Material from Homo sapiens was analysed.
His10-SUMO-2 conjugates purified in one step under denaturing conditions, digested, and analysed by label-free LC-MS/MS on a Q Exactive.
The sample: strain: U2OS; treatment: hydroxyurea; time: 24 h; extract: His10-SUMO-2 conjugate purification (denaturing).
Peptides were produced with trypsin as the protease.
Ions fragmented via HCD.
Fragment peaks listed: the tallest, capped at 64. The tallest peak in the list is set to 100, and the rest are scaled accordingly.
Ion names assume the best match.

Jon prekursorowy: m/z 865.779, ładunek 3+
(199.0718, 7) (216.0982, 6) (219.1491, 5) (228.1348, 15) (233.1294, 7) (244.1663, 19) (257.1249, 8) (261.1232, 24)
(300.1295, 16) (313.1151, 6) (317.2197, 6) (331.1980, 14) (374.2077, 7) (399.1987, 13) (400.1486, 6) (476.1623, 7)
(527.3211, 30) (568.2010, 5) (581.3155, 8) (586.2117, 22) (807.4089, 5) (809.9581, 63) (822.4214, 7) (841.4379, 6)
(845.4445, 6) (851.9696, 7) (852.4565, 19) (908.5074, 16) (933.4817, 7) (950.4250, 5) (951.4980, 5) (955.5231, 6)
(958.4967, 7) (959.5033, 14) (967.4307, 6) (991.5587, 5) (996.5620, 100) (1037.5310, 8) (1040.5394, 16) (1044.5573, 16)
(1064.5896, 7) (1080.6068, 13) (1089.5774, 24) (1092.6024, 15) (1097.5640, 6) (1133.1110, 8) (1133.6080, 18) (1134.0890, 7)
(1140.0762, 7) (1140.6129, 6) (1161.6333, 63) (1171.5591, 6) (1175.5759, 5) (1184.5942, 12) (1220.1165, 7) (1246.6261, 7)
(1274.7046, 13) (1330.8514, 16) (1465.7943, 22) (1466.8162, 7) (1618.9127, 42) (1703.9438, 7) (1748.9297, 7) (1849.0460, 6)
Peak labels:
996.5620	y17++
809.9581	y14++
1618.9127	y14+
527.3211	y5+
586.2117	b7-H2O+
244.1663	y2+
1133.6080	y20++ M+1
331.1980	y3+
1133.1110	y20++
374.2077	internal PYI
313.1151	b4-H2O+
400.1486	b5-H2O+
Rank 1: GGSESGEPYIPGVFFRQFLPVSPK
Match probability: 0.90
Modified residues: none | Molecular formula: C122H179N29O34 | Monoisotopic mass: 2594.3169 Da | Intensity explained: 38% | Cleavages seen: 6 of 23 | Protein's organism: Homo sapiens